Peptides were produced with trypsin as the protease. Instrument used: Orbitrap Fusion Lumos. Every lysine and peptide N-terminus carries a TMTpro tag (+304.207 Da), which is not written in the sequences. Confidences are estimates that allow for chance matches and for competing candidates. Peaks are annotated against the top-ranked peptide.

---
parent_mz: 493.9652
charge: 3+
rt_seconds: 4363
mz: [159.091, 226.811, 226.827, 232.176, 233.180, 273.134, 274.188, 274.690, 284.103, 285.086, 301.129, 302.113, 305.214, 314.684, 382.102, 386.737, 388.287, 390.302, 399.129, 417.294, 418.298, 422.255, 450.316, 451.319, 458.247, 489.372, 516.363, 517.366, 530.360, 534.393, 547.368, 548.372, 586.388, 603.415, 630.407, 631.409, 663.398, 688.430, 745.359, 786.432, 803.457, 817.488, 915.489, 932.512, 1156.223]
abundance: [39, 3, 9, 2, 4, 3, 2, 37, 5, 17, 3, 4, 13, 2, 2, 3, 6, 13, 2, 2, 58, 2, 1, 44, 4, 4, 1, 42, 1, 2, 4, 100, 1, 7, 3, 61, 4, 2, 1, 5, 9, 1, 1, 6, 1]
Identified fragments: 451.319 -> y(1) +K | 548.372 -> y(2) +P | 274.690 -> y(2)++ | 663.398 -> y(3) +D | 418.298 -> b(1) +L | 517.366 -> b(2) +V | 631.409 -> b(3) +N | 817.488 -> b(4) +W | 932.512 -> b(5) +D | 530.360 -> y(2)-H2O | 915.489 -> b(5)-NH3 | 390.302 -> a(1) | 489.372 -> a(2) | 603.415 -> a(3) | 273.134 -> int. NW-CO | 301.129 -> int. NW | 302.113 -> int. WD | 159.091 -> immonium W | 305.214 -> whole tag
Peptide call: LVNWDPK
Conf.: 0.99
Precursor error: -0.3 ppm | Matched intensity: 82% | Backbone bonds with an ion: 6 of 6 | Neutral mass: 1478.874 Da